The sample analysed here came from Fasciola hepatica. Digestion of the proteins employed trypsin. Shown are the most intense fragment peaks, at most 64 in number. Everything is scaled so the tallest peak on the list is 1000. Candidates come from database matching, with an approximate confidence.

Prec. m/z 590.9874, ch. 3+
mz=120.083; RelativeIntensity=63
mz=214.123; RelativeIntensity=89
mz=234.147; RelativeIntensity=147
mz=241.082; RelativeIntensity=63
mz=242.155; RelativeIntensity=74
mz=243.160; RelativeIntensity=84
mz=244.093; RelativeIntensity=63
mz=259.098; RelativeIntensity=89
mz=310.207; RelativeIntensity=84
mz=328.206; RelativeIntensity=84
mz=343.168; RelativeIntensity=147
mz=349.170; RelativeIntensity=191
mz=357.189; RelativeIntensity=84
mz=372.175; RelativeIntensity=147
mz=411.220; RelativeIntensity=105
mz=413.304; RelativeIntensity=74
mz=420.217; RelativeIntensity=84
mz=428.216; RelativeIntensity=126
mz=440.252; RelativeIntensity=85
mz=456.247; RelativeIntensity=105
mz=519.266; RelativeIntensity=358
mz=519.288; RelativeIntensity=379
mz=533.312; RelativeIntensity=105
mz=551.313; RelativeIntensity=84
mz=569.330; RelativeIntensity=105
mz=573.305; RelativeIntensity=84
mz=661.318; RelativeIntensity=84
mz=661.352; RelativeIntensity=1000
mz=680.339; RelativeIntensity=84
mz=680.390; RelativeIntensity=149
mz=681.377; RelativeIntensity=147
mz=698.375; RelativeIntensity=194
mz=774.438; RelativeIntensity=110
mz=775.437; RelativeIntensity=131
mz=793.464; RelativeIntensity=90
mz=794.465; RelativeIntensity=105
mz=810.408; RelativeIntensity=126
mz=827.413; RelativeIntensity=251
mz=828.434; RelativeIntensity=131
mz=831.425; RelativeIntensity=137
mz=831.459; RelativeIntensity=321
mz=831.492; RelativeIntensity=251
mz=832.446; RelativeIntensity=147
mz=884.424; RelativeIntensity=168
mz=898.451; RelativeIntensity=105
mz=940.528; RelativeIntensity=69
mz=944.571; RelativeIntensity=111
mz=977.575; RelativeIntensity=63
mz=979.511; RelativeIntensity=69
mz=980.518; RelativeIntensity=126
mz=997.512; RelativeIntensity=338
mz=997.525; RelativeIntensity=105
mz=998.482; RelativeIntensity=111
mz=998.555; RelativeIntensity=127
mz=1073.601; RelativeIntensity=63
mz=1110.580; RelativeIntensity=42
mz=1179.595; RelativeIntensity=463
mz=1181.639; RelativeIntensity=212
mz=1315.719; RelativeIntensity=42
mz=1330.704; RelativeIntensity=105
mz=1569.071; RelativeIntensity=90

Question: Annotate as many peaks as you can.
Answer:
* 661.35 = y7
* 831.46 = y9
* 827.41 = b7
* 1181.64 = b11
* 698.38 = b6
* 349.17 = y3
* 234.15 = y2
* 343.17 = b3
* 774.44 = y8
* 456.25 = b4
* 569.33 = b5
* 997.53 = b9
* 214.12 = b2
* 420.22 = y4
* 551.31 = b5-H2O
* 979.51 = b9-H2O
* 1073.60 = y11
* 1315.72 = y13

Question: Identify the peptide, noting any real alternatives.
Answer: VNEIIEELGLAAVADSK, high, 99%

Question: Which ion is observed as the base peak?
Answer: The identity of the m/z 661.352 peak is y7: the last 7 residues (AAVADSK), charge 1+.

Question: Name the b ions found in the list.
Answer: b2, b3, b4, b5, b6, b7, b9 and b11.

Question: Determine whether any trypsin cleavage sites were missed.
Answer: No missed cleavages.